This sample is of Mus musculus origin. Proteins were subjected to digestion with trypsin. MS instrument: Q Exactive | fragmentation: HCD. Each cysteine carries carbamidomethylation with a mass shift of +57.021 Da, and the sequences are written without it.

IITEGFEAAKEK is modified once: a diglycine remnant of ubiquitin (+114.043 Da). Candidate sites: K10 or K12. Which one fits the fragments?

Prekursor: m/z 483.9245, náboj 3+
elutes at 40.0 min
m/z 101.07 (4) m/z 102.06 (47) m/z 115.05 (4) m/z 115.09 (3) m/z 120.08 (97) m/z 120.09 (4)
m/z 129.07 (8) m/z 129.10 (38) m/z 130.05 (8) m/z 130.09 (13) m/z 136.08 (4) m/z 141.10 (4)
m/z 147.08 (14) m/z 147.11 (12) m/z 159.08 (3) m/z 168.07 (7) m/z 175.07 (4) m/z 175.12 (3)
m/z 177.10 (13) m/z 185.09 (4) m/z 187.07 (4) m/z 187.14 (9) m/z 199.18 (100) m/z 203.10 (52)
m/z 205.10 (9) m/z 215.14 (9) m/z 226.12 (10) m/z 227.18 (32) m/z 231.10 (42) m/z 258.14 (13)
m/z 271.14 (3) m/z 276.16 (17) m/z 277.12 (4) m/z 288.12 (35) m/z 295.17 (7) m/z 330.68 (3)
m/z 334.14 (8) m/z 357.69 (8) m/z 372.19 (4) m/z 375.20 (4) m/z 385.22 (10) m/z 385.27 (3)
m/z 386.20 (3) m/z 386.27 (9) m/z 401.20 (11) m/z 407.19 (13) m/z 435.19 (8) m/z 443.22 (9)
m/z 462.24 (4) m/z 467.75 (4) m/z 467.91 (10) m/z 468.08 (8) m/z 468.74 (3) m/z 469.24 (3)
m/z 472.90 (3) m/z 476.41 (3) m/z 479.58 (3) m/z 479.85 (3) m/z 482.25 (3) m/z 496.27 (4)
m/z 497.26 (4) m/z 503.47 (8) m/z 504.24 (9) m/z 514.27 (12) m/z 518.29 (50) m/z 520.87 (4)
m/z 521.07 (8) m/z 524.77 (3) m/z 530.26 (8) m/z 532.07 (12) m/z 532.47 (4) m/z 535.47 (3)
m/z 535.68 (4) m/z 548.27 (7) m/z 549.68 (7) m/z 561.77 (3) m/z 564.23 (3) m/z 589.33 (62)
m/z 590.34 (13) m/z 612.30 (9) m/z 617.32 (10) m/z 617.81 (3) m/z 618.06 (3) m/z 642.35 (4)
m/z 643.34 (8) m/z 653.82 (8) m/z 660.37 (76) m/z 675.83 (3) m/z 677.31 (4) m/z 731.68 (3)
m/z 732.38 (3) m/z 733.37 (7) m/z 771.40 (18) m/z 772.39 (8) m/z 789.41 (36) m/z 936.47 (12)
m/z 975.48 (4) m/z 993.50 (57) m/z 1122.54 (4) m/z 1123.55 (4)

The modified residue is K10: IITEGFEAAK(gg)EK. Looking at y1+ at 147.11 and y2+ at 276.16, the match is with K10, not with K12.

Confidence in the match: 99%
Identified fragments: 102.06 is imm(E) | 120.08 is imm(F) | 129.10 is y1-H2O+ | 130.09 is y1-NH3+ | 147.11 is y1+ | 159.08 is internal EG-CO | 177.10 is internal GF-CO | 187.07 is internal EG | 187.14 is internal IT-CO | 199.18 is a2+ | 203.10 is internal TE-CO | 205.10 is internal GF | 215.14 is internal IT | 227.18 is b2+ | 231.10 is internal TE | 258.14 is y2-H2O+ | 276.16 is y2+ | 277.12 is internal FE | 288.12 is internal TEG | 295.17 is y4++ | 330.68 is y5++ | 334.14 is internal EGF | 372.19 is internal K(gg)E | 385.22 is internal AAK(gg) | 386.20 is y6-H2O++ | 401.20 is internal ITEG | 435.19 is internal TEGF | 443.22 is internal AK(gg)E | 468.74 is y7++ | 469.24 is y7++ M+1 | 497.26 is y8++ | 518.29 is y3+ | 561.77 is y9++ | 589.33 is y4+ | 612.30 is y10++ | 642.35 is y5-H2O+ | 643.34 is b6-H2O+ | 660.37 is y5+ | 771.40 is y6-H2O+ | 772.39 is b7-H2O+ | 789.41 is y6+ | 975.48 is y8-H2O+ | 993.50 is y8+ | 1122.54 is y9+ | 1123.55 is y9+ M+1